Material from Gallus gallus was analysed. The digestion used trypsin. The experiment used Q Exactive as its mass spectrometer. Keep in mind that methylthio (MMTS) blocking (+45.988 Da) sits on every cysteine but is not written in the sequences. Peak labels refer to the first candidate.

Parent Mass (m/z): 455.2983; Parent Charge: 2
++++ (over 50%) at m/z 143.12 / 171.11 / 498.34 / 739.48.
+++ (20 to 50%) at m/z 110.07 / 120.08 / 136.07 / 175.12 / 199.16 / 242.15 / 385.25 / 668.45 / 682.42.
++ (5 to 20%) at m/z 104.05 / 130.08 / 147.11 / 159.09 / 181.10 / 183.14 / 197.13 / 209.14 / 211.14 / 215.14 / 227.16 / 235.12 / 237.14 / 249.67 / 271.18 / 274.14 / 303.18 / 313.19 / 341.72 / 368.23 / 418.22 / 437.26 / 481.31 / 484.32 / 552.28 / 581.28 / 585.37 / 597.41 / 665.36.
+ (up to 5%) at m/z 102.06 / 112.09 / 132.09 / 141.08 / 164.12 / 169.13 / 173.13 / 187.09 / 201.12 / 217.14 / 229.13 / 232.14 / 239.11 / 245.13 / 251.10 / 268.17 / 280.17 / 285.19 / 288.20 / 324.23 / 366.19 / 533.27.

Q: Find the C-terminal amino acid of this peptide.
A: Arginine (R).

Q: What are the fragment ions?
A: 175.12: y1+ +R | 288.20: y2+ +L | 498.34: y4+ +PL | 249.67: y4++ | 597.41: y5+ +V | 668.45: y6+ +A | 739.48: y7+ +A | 171.11: b2+ +AV | 242.15: b3+ +A | 271.18: y2-NH3+ | 481.31: y4-NH3+ | 169.13: int(VP-CO) | 197.13: int(VP) | 211.14: int(PL) | 268.17: int(AVP) | 324.23: int(PLL) | 112.09: imm(R-NH3)

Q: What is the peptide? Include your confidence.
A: AVAAVPLLR [0.99]

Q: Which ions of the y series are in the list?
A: y1, y2, y4, y5, y6 and y7.

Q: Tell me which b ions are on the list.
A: b2 and b3.

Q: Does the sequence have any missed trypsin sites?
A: Zero missed sites.